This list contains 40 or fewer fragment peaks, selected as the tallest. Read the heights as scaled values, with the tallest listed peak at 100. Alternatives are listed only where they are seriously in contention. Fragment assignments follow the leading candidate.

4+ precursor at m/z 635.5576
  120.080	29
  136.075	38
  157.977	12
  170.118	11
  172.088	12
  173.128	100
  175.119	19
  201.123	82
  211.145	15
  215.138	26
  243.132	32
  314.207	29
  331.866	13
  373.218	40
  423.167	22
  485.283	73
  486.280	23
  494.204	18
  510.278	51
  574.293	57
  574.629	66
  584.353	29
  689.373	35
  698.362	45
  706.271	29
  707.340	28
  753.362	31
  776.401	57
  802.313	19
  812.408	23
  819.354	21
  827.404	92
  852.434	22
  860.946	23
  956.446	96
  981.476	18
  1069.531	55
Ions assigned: {"immonium F": 120.080, "y1": 175.119, "y3": 373.218, "y4": 510.278, "y15+++": 574.293, "y15+++ 13C": 574.629, "b6": 706.271, "y12++": 707.340, "y6": 753.362, "b7-NH3": 802.313, "y14++": 812.408, "b7": 819.354, "y7": 852.434, "y15++": 860.946, "y8": 981.476}
Candidate: FEDQEGLPPIMTSLEVQDHPTR 90%
Mods: none
Formula: C110H171N29O38S
Theoretical neutral mass: 2538.2061 Da
Share of listed intensity explained: 34%
Bonds covered: 10 of 21
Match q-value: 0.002
Neutral mass: 2538.201 Da
Order taken from the database: F1-G6, P9-I10, M11-L14, Q17-D18, P20-T21

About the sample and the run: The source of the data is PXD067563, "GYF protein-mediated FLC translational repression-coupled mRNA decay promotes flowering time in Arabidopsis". The specimen is from Arabidopsis thaliana. Experimental condition: material: seedlings; time: 1 week old; genotype: wild type; treatment: GFP-Trap pull-down; extract: GFP-Trap immunoprecipitate, on-bead digest. The peptides come from proteins digested with trypsin. Recorded with HCD fragmentation (instrument: Orbitrap Eclipse).